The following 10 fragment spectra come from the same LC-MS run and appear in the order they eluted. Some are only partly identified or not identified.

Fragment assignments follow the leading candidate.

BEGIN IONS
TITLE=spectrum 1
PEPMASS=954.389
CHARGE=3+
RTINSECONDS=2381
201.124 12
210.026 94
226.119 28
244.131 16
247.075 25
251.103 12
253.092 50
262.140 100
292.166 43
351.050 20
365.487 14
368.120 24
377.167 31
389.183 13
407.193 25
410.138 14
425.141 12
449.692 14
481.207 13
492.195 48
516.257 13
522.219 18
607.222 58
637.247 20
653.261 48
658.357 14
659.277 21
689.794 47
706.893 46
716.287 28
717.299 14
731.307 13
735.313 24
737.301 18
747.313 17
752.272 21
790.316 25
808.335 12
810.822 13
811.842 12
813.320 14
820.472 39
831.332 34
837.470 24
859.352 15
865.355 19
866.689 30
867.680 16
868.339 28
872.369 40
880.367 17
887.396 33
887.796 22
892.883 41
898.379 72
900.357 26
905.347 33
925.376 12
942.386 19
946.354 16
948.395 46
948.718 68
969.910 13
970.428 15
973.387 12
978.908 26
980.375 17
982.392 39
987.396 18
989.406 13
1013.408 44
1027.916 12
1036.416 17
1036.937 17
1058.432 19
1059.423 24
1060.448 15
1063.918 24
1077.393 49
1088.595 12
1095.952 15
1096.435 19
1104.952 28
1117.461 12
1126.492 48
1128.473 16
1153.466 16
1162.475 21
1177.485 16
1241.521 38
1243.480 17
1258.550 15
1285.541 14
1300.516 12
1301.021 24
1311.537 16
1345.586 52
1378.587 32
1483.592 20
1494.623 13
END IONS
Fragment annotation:
| m/z | ion |
|---|---|
| 898.379 | y7 |
| 449.692 | y7(2+) |
| 1258.550 | y10 |
| 808.335 | y13(2+) |
| 982.392 | y17(2+) |
| 247.075 | b2 |
| 522.219 | y4-NH3 |
| 637.247 | y5-NH3 |
| 880.367 | y7-H2O |
| 1241.521 | y10-NH3 |
| 735.313 | y12-NH3(2+) |
| 973.387 | y17-H2O(2+) |
| 1117.461 | y20-NH3(2+) |
Best candidate: MDSSTSSISSSSSEDIC(cam)SIFPDC(cam)GFR selected as M+2
How sure: outside chance, 30%

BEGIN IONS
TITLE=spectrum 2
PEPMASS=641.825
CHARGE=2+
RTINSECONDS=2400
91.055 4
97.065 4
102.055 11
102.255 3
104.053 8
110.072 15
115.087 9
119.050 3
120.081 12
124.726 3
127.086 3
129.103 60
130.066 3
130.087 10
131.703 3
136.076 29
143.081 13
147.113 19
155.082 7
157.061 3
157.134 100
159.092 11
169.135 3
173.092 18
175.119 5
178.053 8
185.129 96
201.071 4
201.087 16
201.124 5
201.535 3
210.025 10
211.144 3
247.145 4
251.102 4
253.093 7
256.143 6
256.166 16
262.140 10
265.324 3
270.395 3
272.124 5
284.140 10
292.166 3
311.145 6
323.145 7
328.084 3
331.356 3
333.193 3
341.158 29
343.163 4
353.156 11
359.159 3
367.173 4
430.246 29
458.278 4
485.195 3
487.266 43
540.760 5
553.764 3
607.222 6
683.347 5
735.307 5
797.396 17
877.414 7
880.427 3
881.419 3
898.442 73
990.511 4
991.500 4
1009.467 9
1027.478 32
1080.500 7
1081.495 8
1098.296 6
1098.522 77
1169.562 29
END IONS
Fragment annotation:
| m/z | ion |
|---|---|
| 147.113 | y1 |
| 333.193 | y2 |
| 430.246 | y3 |
| 487.266 | y4 |
| 683.347 | y6 |
| 797.396 | y7 |
| 898.442 | y8 |
| 1027.478 | y9 |
| 1098.522 | y10 |
| 1169.562 | y11 |
| 185.129 | b2 |
| 256.166 | b3 |
| 129.103 | y1-H2O |
| 130.087 | y1-NH3 |
| 880.427 | y8-H2O |
| 881.419 | y8-NH3 |
| 1009.467 | y9-H2O |
| 1081.495 | y10-NH3 |
| 540.760 | y10-H2O(2+) |
| 157.134 | a2 |
| 115.087 | internal-AA-CO |
| 127.086 | internal-GP-CO |
| 143.081 | internal-AA |
| 155.082 | internal-GP |
| 173.092 | internal-AE-CO |
| 201.087 | internal-AE |
| 256.143 | internal-PW-CO |
| 272.124 | internal-AAE |
| 284.140 | internal-PW |
| 341.158 | internal-GPW |
| 102.055 | imm. E |
| 159.092 | imm. W |
Best candidate: LAAETNN(-nh3)VGPWK
How sure: favoured, 65%
Lower-ranked matches: LAAETN(-nh3)NVGPWK (outside chance, 10%)
The site of the modification is ambiguous.

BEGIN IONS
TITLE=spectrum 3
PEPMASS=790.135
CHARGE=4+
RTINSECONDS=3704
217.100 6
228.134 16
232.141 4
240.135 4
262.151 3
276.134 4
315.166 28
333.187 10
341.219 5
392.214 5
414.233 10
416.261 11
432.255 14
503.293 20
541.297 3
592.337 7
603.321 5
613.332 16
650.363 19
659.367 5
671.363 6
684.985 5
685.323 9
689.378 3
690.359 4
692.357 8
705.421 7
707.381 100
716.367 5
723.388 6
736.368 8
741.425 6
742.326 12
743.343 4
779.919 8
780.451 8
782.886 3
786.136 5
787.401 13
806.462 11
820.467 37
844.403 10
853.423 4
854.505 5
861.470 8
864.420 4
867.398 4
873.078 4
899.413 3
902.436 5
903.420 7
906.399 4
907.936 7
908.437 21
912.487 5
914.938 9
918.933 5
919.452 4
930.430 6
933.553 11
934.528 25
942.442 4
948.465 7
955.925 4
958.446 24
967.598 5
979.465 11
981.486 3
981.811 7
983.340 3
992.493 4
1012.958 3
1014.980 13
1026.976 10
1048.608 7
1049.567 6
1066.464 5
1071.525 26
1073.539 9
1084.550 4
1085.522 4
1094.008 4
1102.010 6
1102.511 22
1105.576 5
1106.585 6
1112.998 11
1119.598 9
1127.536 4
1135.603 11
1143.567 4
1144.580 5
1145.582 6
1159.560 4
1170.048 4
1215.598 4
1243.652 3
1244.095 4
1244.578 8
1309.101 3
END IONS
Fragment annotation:
| m/z | ion |
|---|---|
| 262.151 | y2 |
| 333.187 | y3 |
| 432.255 | y4 |
| 503.293 | y5 |
| 650.363 | y6 |
| 707.381 | y7 |
| 820.467 | y8 |
| 933.553 | y9 |
| 1135.603 | y11 |
| 958.446 | y18(2+) |
| 1026.976 | y19(2+) |
| 684.985 | y19(3+) |
| 1215.598 | y22(2+) |
| 1244.095 | y23(2+) |
| 948.465 | y26(3+) |
| 981.486 | y27(3+) |
| 736.368 | y27(4+) |
| 315.166 | b3 |
| 414.233 | b4 |
| 671.363 | b6 |
| 992.493 | b9 |
| 1105.576 | b10 |
| 918.933 | b17(2+) |
| 1112.998 | b20(2+) |
| 742.326 | b20(3+) |
| 942.442 | b26(3+) |
| 689.378 | y7-H2O |
| 690.359 | y7-NH3 |
| 716.367 | y13-H2O(2+) |
| 864.420 | y16-NH3(2+) |
| 228.134 | internal-QV |
| 276.134 | internal-GFA |
| 685.323 | y19(3+) 13C |
| 981.811 | y27(3+) 13C |
| 1106.585 | b10 13C |
Best candidate: SQVVKEGYTIHGNTGDQWSDLLGFAVASR and a sodium ion in place of a proton (+21.982 Da), position not fixed by the fragments
How sure: probable, 90%

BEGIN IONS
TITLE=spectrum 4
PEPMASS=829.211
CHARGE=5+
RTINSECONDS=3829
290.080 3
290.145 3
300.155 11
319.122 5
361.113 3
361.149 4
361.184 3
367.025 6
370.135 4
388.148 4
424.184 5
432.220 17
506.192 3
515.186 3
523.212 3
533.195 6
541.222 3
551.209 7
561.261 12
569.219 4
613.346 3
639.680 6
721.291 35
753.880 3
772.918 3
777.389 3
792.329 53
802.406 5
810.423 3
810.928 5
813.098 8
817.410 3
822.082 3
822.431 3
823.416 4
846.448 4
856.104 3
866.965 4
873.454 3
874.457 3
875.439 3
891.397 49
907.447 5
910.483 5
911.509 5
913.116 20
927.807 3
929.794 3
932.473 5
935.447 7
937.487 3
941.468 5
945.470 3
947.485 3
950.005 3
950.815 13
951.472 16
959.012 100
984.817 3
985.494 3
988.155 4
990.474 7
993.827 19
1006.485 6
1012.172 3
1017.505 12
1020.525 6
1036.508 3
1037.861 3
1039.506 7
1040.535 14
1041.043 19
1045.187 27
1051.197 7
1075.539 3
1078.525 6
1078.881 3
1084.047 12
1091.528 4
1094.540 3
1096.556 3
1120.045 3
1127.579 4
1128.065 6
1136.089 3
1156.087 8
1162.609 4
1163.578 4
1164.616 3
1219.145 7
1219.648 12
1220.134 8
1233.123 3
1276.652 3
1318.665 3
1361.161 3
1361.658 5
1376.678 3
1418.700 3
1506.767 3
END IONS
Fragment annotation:
| m/z | ion |
|---|---|
| 290.145 | y2 |
| 361.184 | y3 |
| 432.220 | y4 |
| 561.261 | y5 |
| 721.291 | y6 |
| 361.149 | y6(2+) |
| 792.329 | y7 |
| 891.397 | y8 |
| 990.474 | y9 |
| 300.155 | b3 |
| 947.485 | b9 |
| 1075.539 | b10 |
| 1020.525 | b19(2+) |
| 822.082 | b23(3+) |
| 913.116 | b26(3+) |
| 950.815 | b27(3+) |
| 993.827 | b28(3+) |
| 1017.505 | b29(3+) |
| 1051.197 | b30(3+) |
Best candidate: DAILSGKFDQVRVNLPNGDMVGHTGDIEATVVAC(cam)EAADR selected as M+1
How sure: favoured, 80%
Lower-ranked matches: DAILSGKFDQVRVNLPN(deam)GDMVGHTGDIEATVVAC(cam)EAADR (outside chance, 5%)

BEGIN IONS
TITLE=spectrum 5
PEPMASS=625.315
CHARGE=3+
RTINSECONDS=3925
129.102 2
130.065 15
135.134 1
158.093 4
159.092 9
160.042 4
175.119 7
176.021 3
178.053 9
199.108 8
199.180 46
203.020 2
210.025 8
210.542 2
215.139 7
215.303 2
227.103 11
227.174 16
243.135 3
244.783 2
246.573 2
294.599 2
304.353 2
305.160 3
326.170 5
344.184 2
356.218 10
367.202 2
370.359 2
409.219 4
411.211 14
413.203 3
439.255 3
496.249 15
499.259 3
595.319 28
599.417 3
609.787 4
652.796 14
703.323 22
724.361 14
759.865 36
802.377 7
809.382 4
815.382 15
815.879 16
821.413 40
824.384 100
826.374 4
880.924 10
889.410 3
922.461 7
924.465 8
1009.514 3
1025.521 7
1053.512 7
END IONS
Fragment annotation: none made
Best candidate: not identified

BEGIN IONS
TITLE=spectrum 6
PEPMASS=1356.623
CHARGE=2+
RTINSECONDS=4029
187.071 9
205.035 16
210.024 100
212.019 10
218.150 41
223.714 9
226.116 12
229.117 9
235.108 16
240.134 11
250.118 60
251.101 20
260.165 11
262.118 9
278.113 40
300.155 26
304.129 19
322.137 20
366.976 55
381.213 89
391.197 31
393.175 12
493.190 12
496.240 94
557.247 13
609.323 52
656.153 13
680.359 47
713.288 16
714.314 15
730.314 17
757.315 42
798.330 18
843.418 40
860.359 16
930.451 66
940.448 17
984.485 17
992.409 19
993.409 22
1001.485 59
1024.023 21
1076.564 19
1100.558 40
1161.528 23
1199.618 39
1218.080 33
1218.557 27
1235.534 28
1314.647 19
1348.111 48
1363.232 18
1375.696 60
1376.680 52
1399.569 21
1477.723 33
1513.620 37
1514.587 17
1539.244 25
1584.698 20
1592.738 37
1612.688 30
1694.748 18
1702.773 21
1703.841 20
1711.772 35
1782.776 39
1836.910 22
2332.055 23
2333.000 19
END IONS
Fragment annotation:
| m/z | ion |
|---|---|
| 218.150 | y2 |
| 381.213 | y3 |
| 496.240 | y4 |
| 609.323 | y5 |
| 680.359 | y6 |
| 843.418 | y7 |
| 930.451 | y8 |
| 1001.485 | y9 |
| 1100.558 | y10 |
| 1199.618 | y11 |
| 1314.647 | y12 |
| 1477.723 | y13 |
| 1592.738 | y14 |
| 1161.528 | y21(2+) |
| 1218.080 | y22(2+) |
| 278.113 | b2 |
| 391.197 | b3 |
| 730.314 | b7 |
| 992.409 | b9 |
| 1235.534 | b11 |
| 1513.620 | b13 |
| 757.315 | b13(2+) |
| 1612.688 | b14 |
| 1711.772 | b15 |
| 1782.776 | b16 |
| 2332.055 | b21 |
| 713.288 | b7-NH3 |
| 860.359 | b8-NH3 |
| 798.330 | b14-NH3(2+) |
| 1694.748 | b15-NH3 |
| 250.118 | a2 |
| 1584.698 | a14 |
| 1348.111 | precursor-NH3(2+) |
| 229.117 | internal-ID |
| 235.108 | internal-YA |
| 251.101 | internal-SY |
| 300.155 | internal-AID |
| 304.129 | internal-ASY-H2O |
| 322.137 | internal-ASY |
| 393.175 | internal-ASYA |
| 493.190 | internal-DYDV |
| 993.409 | b9 13C |
Best candidate: NYIN(-nh3)GGQFDKDYDVVASYAIDYAK
How sure: uncertain, 55%
Lower-ranked matches: NYINGGQ(-nh3)FDKDYDVVASYAIDYAK (outside chance, 20%)
The site of the modification is ambiguous.

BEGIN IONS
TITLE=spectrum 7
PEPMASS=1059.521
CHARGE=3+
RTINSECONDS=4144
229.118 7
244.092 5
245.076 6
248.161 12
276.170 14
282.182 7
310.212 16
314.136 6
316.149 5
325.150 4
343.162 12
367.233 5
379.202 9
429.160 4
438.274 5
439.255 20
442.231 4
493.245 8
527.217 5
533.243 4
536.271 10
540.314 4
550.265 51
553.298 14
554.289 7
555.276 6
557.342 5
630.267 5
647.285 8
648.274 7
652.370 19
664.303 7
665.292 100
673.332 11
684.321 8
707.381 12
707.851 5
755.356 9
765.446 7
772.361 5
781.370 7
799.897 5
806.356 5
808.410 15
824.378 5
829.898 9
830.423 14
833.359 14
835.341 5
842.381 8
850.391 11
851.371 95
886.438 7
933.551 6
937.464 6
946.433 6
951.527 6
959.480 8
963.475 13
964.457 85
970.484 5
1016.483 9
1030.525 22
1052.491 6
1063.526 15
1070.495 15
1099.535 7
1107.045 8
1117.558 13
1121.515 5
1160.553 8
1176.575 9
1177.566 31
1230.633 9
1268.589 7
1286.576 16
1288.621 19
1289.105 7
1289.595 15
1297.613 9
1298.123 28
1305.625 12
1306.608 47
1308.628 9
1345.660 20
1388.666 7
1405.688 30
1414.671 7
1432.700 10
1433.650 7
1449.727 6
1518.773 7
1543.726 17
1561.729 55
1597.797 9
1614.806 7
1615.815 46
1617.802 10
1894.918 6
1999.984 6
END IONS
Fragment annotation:
| m/z | ion |
|---|---|
| 248.161 | y2 |
| 379.202 | y3 |
| 493.245 | y4 |
| 550.265 | y5 |
| 665.292 | y6 |
| 851.371 | y7 |
| 964.457 | y8 |
| 1063.526 | y9 |
| 1177.566 | y10 |
| 1306.608 | y11 |
| 1405.688 | y12 |
| 1518.773 | y13 |
| 1615.815 | y14 |
| 808.410 | y14(2+) |
| 276.170 | b2 |
| 557.342 | b5 |
| 959.480 | b9 |
| 1030.525 | b10 |
| 1117.558 | b11 |
| 1230.633 | b12 |
| 1345.660 | b13 |
| 673.332 | b13(2+) |
| 1432.700 | b14 |
| 1561.729 | b15 |
| 781.370 | b15(2+) |
| 829.898 | b16(2+) |
| 886.438 | b17(2+) |
| 1999.984 | b19 |
| 1107.045 | b21(2+) |
| 533.243 | y5-NH3 |
| 647.285 | y6-H2O |
| 648.274 | y6-NH3 |
| 833.359 | y7-H2O |
| 946.433 | y8-H2O |
| 1160.553 | y10-NH3 |
| 1289.595 | y11-NH3 |
| 1388.666 | y12-NH3 |
| 1597.797 | y14-H2O |
| 799.897 | y14-NH3(2+) |
| 540.314 | b5-NH3 |
| 1099.535 | b11-H2O |
| 1414.671 | b14-H2O |
| 707.851 | b14-H2O(2+) |
| 1543.726 | b15-H2O |
| 772.361 | b15-H2O(2+) |
| 1305.625 | b24-NH3(2+) |
| 229.118 | internal-LD |
| 244.092 | internal-EN |
| 245.076 | internal-DE |
| 282.182 | internal-PLA |
| 310.212 | internal-PLV |
| 314.136 | internal-SEP |
| 316.149 | internal-SLD |
| 325.150 | internal-VEN-H2O |
| 343.162 | internal-VEN |
| 429.160 | internal-DSEP |
| 439.255 | internal-EPLV |
| 442.231 | internal-VENV |
| 553.298 | internal-PLVEN |
| 555.276 | internal-PLAGTD |
| 652.370 | internal-PLVENV |
Best candidate: FKPLAGTDEASLDSEPLVENVLWN(deam)GNMTK
How sure: secure, 98%
Formula: C140H218N34O48S | Explained intensity: 75% | Protein's organism: Arabidopsis thaliana

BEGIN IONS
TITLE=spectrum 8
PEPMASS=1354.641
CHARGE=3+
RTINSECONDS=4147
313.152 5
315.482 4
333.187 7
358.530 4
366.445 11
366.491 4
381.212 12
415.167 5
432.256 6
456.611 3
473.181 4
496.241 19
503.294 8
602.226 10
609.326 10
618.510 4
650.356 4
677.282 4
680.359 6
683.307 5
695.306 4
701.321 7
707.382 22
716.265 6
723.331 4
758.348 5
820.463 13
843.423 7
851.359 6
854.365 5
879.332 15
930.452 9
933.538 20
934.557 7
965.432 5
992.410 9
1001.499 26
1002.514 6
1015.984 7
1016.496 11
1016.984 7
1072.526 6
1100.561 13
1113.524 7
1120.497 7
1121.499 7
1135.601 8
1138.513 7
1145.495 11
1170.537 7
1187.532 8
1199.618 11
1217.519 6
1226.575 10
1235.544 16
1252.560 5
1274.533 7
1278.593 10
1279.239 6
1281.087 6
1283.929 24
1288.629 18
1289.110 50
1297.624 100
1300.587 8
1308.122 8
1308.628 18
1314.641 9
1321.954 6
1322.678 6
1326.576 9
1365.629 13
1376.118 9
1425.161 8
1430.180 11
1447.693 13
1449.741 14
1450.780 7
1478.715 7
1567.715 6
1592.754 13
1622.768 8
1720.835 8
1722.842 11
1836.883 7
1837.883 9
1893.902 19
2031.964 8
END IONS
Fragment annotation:
| m/z | ion |
|---|---|
| 381.212 | y3 |
| 496.241 | y4 |
| 609.326 | y5 |
| 680.359 | y6 |
| 843.423 | y7 |
| 930.452 | y8 |
| 1001.499 | y9 |
| 1100.561 | y10 |
| 1199.618 | y11 |
| 1314.641 | y12 |
| 1592.754 | y14 |
| 1720.835 | y15 |
| 1170.537 | y21(2+) |
| 1308.628 | y23(2+) |
| 1365.629 | y24(2+) |
| 1283.929 | y33(3+) |
| 1722.842 | b14 |
| 1837.883 | b15 |
| 1297.624 | y12-NH3 |
| 1187.532 | b10-NH3 |
| 1226.575 | b21-H2O(2+) |
| 313.152 | internal-PSQ |
| 473.181 | internal-PSQC(cam) |
| 602.226 | internal-PSQC(cam)E |
| 716.265 | internal-PSQC(cam)EN |
Best candidate: VIPSQC(cam)ENYIKNYIN(deam)GGQFDKDYDVVASYAIDYAK
How sure: uncertain, 55%
Lower-ranked matches: VIPSQC(cam)ENYIKN(deam)YINGGQFDKDYDVVASYAIDYAK (outside chance, 20%); VIPSQC(cam)ENYIKNYINGGQ(deam)FDKDYDVVASYAIDYAK (outside chance, 15%)
The site of the modification is ambiguous.

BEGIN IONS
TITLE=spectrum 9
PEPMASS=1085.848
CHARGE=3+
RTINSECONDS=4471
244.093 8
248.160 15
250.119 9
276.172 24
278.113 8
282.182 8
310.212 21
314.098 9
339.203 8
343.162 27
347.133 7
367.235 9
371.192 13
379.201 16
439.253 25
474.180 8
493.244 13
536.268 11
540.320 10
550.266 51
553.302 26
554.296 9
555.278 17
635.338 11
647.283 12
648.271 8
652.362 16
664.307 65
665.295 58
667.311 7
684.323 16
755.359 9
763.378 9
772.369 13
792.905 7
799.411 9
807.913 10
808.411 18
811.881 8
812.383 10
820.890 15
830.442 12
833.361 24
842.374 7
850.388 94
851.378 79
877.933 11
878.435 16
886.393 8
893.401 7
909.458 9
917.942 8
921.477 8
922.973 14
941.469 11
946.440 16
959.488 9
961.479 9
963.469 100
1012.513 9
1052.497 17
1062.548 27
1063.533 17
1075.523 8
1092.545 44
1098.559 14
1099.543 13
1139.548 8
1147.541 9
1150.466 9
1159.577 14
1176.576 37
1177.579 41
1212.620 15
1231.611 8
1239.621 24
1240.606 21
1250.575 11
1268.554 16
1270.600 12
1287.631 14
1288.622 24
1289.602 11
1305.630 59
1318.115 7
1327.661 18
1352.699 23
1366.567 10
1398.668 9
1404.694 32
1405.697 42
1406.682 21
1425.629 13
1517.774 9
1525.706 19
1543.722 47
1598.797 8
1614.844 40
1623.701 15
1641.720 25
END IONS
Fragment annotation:
| m/z | ion |
|---|---|
| 248.160 | y2 |
| 379.201 | y3 |
| 493.244 | y4 |
| 550.266 | y5 |
| 664.307 | y6 |
| 850.388 | y7 |
| 963.469 | y8 |
| 1062.548 | y9 |
| 1176.576 | y10 |
| 1305.630 | y11 |
| 1404.694 | y12 |
| 1517.774 | y13 |
| 1614.844 | y14 |
| 807.913 | y14(2+) |
| 276.172 | b2 |
| 830.442 | b8 |
| 959.488 | b9 |
| 1425.629 | b13 |
| 1641.720 | b15 |
| 647.283 | y6-NH3 |
| 833.361 | y7-NH3 |
| 946.440 | y8-NH3 |
| 1287.631 | y11-H2O |
| 799.411 | y14-NH3(2+) |
| 540.320 | b5-NH3 |
| 941.469 | b9-H2O |
| 1012.513 | b10-H2O |
| 1099.543 | b11-H3PO4 |
| 1212.620 | b12-H3PO4 |
| 1327.661 | b13-H3PO4 |
| 1543.722 | b15-H3PO4 |
| 1623.701 | b15-H2O |
| 772.369 | b15-H3PO4(2+) |
| 820.890 | b16-H3PO4(2+) |
| 244.093 | internal-EN |
| 282.182 | internal-PLA |
| 310.212 | internal-PLV |
| 339.203 | internal-PLAG |
| 343.162 | internal-VEN |
| 439.253 | internal-EPLV |
| 553.302 | internal-PLVEN |
| 555.278 | internal-PLAGTD |
| 652.362 | internal-PLVENV |
| 808.411 | y14(2+) 13C |
| 1177.579 | y10 13C |
| 1405.697 | y12 13C |
Best candidate: FKPLAGTDEAS(ph)LDSEPLVENVLWNGNMTK
How sure: probable, 85%
Formula: C140H220N35O50PS | Explained intensity: 60% | Protein's organism: Arabidopsis thaliana

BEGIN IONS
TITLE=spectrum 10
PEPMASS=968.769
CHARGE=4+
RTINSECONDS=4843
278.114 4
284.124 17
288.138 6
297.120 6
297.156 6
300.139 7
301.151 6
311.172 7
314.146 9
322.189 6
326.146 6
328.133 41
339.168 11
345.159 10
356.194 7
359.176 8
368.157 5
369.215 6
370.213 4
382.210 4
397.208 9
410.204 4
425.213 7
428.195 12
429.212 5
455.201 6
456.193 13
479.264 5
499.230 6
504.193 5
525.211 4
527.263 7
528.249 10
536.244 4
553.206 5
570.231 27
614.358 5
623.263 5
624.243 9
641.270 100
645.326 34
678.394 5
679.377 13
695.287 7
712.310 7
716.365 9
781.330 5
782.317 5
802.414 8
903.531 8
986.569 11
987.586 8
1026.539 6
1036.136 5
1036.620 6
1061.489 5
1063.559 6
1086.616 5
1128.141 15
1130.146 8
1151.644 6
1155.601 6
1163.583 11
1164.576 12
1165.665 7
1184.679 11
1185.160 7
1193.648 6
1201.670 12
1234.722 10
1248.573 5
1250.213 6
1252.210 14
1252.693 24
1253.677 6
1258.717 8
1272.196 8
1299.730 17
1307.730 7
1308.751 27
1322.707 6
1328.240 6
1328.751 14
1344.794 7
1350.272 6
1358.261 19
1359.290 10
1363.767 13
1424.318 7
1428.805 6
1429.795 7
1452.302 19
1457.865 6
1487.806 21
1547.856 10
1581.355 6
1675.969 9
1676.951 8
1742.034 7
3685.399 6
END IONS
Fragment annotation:
| m/z | ion |
|---|---|
| 645.326 | y6 |
| 716.365 | y7 |
| 1026.539 | y11 |
| 1322.707 | y14 |
| 1547.856 | y16 |
| 1675.969 | y17 |
| 1201.670 | y24(2+) |
| 1252.210 | y25(2+) |
| 1308.751 | y26(2+) |
| 1358.261 | y27(2+) |
| 1452.302 | y29(2+) |
| 1487.806 | y30(2+) |
| 328.133 | b3 |
| 456.193 | b4 |
| 570.231 | b5 |
| 641.270 | b6 |
| 712.310 | b7 |
| 986.569 | y20-NH3(2+) |
| 1299.730 | y26-H2O(2+) |
| 553.206 | b5-NH3 |
| 623.263 | b6-H2O |
| 624.243 | b6-NH3 |
| 695.287 | b7-NH3 |
| 781.330 | b8-H2O |
| 782.317 | b8-NH3 |
| 300.139 | a3 |
| 428.195 | a4 |
| 284.124 | internal-PEG |
| 288.138 | internal-GMV |
| 301.151 | internal-TQA |
| 311.172 | internal-APAA |
| 314.146 | internal-QNA |
| 356.194 | internal-LQN |
| 359.176 | internal-VAGM |
| 382.210 | internal-PAAAA |
| 397.208 | internal-PEGL |
| 528.249 | internal-PEGLM |
Best candidate: C(pyrocam)ALQNAASVAGMVLTTQAIVVDKPKPKAPAAAAPEGLMV
How sure: outside chance, 35%

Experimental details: Organism(s): Arabidopsis thaliana. Experimental condition: strain: Col-0; material: seedlings; time: 2 weeks old. Proteolysis was carried out with trypsin. The mass spectrometer used was Q Exactive, with HCD as the fragmentation method.